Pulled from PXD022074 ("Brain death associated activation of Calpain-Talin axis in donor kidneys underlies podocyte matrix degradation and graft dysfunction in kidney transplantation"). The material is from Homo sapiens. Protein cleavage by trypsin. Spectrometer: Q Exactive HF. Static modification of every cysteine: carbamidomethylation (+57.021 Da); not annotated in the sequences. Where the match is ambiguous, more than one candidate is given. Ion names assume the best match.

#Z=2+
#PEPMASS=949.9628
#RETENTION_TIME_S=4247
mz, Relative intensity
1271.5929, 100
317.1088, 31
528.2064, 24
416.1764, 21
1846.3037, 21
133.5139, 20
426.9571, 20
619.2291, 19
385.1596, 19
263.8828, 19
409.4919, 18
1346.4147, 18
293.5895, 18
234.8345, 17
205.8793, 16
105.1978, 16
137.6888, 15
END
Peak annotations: 1271.5929 y10; 317.1088 b4; 416.1764 b5 +V; 528.2064 internal-PWED
Possible peptides:
#1 GGSDVLVPWEDSFLSYK (60%)